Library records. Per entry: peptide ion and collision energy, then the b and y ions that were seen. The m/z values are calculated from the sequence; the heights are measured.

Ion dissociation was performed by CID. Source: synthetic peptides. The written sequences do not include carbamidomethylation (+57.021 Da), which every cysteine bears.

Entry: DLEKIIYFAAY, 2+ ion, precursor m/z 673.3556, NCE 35
(229.118,100) (b2+), (253.118,1200) (y2+), (324.155,1100) (y3+), (358.161,200) (b3+), (471.224,3100) (y4+), (486.256,500) (b4+), (511.781,1000) (b8++), (547.300,6401) (b9++), (559.300,200) (y9++), (582.819,9999) (b10++),
(599.340,1200) (b5+), (615.842,200) (y10++), (634.287,7402) (y5+), (712.424,8798) (b6+), (747.371,900) (y6+), (860.455,500) (y7+), (875.487,5297) (b7+), (988.550,300) (y8+), (1022.556,3401) (b8+), (1093.593,3300) (b9+),
(1117.593,300) (y9+), (1164.630,3100) (b10+)

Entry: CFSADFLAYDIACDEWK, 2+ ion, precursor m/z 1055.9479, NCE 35
(308.106,200) (b2+), (333.192,500) (y2+), (395.138,400) (b3+), (462.235,300) (y3+), (518.724,100) (y8++), (577.262,1200) (y4+), (581.202,1000) (b5+), (635.774,100) (y10++), (728.271,700) (b6+), (737.292,3401) (y5+),
(765.850,200) (y12++), (808.329,5800) (y6+), (823.364,1000) (y13++), (841.355,1800) (b7+), (902.398,100) (y15++), (912.392,3401) (b8+), (921.413,4899) (y7+), (975.933,100) (y16++), (1036.440,6298) (y8+), (1075.455,1200) (b9+),
(1190.482,1200) (b10+), (1199.504,8700) (y9+), (1270.541,9999) (y10+), (1303.566,1600) (b11+), (1374.604,1000) (b12+), (1383.625,3601) (y11+), (1530.693,1600) (y12+), (1534.634,400) (b13+), (1645.720,900) (y13+), (1649.661,300) (b14+),
(1716.757,500) (y14+), (1778.704,300) (b15+), (1803.789,700) (y15+), (1964.783,200) (b16+)

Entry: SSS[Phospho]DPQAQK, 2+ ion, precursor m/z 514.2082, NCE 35
(147.113,800) (y1+), (175.071,3601) (b2+), (275.171,1999) (y2+), (286.164,1600) (y5++), (342.070,800) (b3+), (343.677,500) (y6++), (346.208,4299) (y3+), (427.176,1100) (y7++), (457.097,9901) (b4+), (474.267,2199) (y4+),
(554.149,1500) (b5+), (571.320,9999) (y5+), (682.208,1800) (b6+), (686.347,2700) (y6+), (753.245,1899) (b7+), (853.345,4799) (y7+), (881.304,5200) (b8+), (940.377,100) (y8+)

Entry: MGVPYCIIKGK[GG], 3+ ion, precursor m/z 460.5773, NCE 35
(189.069,800) (b2+), (261.156,300) (y1+), (280.182,1500) (y4++), (288.138,1500) (b3+), (336.724,800) (y5++), (385.190,500) (b4+), (416.739,1000) (y6++), (446.272,4099) (y3+), (498.271,200) (y7++), (546.797,9999) (y8++),
(548.254,1600) (b5+), (559.356,6298) (y4+), (560.288,1600) (b10++), (596.331,1300) (y9++), (624.842,3000) (y10++), (672.440,2900) (y5+), (708.284,2700) (b6+), (821.368,2099) (b7+), (832.471,200) (y6+), (934.453,200) (b8+)

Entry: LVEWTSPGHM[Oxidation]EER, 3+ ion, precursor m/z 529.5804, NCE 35
(213.160,900) (b2+), (304.162,100) (y2+), (342.202,300) (b3+), (436.190,1100) (y7++), (479.706,900) (y8++), (623.269,1400) (y10++), (687.791,9999) (y11++), (737.325,500) (y12++)

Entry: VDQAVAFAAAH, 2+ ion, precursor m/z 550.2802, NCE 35
(215.103,500) (b2+), (227.114,400) (y2+), (298.151,1400) (y3+), (343.161,1600) (b3+), (343.685,100) (y7++), (369.188,2500) (y4+), (379.203,200) (y8++), (414.198,2800) (b4+), (443.233,2500) (y9++), (500.746,900) (y10++),
(513.267,5600) (b5+), (516.257,5200) (y5+), (584.304,2500) (b6+), (587.294,9999) (y6+), (686.362,4699) (y7+), (731.372,1500) (b7+), (757.399,3000) (y8+), (802.409,1500) (b8+), (873.446,600) (b9+), (885.458,900) (y9+),
(944.484,200) (b10+), (1000.485,300) (y10+)

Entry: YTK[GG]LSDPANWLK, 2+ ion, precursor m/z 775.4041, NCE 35
(260.197,200) (y2+), (446.276,600) (y3+), (495.748,100) (b8++), (507.256,2099) (b3+), (560.319,500) (y4+), (620.340,2900) (b4+), (631.356,300) (y5+), (643.349,6201) (y10++), (645.809,300) (b10++), (693.872,1600) (y11++),
(702.351,300) (b11++), (707.372,1000) (b5+), (728.409,9999) (y6+), (822.399,3701) (b6+), (843.436,2099) (y7+), (930.468,7797) (y8+), (990.489,300) (b8+), (1043.552,5000) (y9+), (1104.532,500) (b9+), (1285.690,300) (y10+),
(1290.611,700) (b10+), (1386.738,100) (y11+), (1403.695,700) (b11+)

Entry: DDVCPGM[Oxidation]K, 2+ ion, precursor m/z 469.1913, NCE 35
(147.113,300) (y1+), (231.061,1600) (b2+), (294.148,300) (y2+), (304.630,200) (y5++), (330.130,3999) (b3+), (351.170,200) (y3+), (354.164,4399) (y6++), (411.678,500) (y7++), (448.222,7699) (y4+), (490.160,2800) (b4+),
(587.213,200) (b5+), (608.253,9999) (y5+), (644.234,300) (b6+), (707.321,2800) (y6+), (791.270,900) (b7+)

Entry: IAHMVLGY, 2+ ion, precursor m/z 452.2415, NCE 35
(182.081,4699) (y1+), (239.103,6899) (y2+), (322.187,500) (b3+), (352.187,2700) (y3+), (361.705,300) (b7++), (552.296,4299) (b5+), (582.296,200) (y5+), (665.380,9999) (b6+), (719.354,100) (y6+), (722.402,5898) (b7+),
(790.392,100) (y7+)

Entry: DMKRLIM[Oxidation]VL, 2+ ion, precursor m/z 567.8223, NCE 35
(231.170,500) (y2+), (247.075,900) (b2+), (322.681,200) (b5++), (375.170,200) (b3+), (378.206,1000) (y3+), (379.223,700) (b6++), (380.741,300) (y6++), (444.789,2900) (y7++), (452.741,2099) (b7++), (491.290,600) (y4+),
(502.275,7797) (b8++), (510.309,9999) (y8++), (531.271,400) (b4+), (644.355,500) (b5+), (757.439,3601) (b6+), (760.475,900) (y6+), (888.570,500) (y7+), (904.474,900) (b7+), (1003.543,500) (b8+)

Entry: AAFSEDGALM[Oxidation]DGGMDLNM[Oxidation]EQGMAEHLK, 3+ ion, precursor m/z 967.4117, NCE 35
(290.150,200) (b3+), (364.692,300) (y6++), (377.182,300) (b4+), (397.256,600) (y3+), (457.232,100) (y8++), (506.225,600) (b5+), (521.753,300) (y9++), (526.298,500) (y4+), (595.271,500) (y10++), (597.336,500) (y5+),
(621.251,1100) (b6+), (652.292,1100) (y11++), (678.273,200) (b7+), (708.834,500) (y12++), (728.376,200) (y6+), (749.310,900) (b8+), (766.348,1400) (y13++), (785.397,300) (y7+), (831.868,600) (y14++), (860.379,800) (y15++),
(862.394,1899) (b9+), (888.889,3000) (y16++), (913.456,1600) (y8+), (946.403,5497) (y17++), (1009.430,800) (b10+), (1019.920,6000) (y18++), (1042.499,200) (y9+), (1076.463,7001) (y19++), (1111.981,2500) (y20++), (1124.456,700) (b11+),
(1140.492,7201) (y21++), (1181.478,400) (b12+), (1189.534,1200) (y10+), (1198.005,9999) (y22++), (1238.499,300) (b13+), (1262.527,3100) (y23++), (1303.577,600) (y11+), (1306.043,3899) (y24++), (1321.019,600) (b25++), (1369.540,300) (b14+),
(1377.561,500) (b26++), (1379.577,1600) (y25++), (1416.661,200) (y12+), (1484.567,400) (b15+), (1711.694,200) (b17+), (1776.771,100) (y16+)